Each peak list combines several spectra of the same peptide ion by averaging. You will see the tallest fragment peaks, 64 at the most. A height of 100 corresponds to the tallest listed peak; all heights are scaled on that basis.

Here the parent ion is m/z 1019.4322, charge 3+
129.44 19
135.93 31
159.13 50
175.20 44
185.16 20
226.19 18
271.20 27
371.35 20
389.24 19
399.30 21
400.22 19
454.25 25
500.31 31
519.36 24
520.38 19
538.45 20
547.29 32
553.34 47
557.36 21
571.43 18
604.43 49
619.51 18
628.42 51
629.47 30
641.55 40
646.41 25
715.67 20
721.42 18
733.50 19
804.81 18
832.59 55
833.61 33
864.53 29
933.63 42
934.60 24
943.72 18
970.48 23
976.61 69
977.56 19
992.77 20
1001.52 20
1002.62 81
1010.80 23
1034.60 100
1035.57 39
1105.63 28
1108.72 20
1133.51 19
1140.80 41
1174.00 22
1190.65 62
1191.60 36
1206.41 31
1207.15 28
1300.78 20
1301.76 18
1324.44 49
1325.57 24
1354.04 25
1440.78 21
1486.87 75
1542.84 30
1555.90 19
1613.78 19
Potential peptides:
#1 ASSDWVMSSMM[+15.9949]NGTDSYGVTTGFGATSHR, probability 50%
#2 ASSDWVMSSM[+15.9949]MNGTDSYGVTTGFGATSHR, probability 45%
These differ only in where the modification sits.
Peak annotations (top candidate):
y1	175.20
b7++	389.24
y3	399.30
y4	500.31
y15+++ or a5	519.36
b5	547.29
y16+++ or y5-H2O	553.34
y5	571.43
y6	628.42
b6	646.41
y23+++	804.81
y8	832.59
y8 iso1	833.61
b8	864.53
y9	933.63
y9 iso1	934.60
y10	1034.60
y10 iso1	1035.57
y11	1133.51
y22++	1140.80
y12	1190.65
y12 iso1	1191.60
y23++	1206.41
y14	1440.78
y15	1555.90

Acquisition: Sample species: Zea mays. The fragments were produced by HCD. Fragment masses are of low resolution, good to about 0.5 m/z.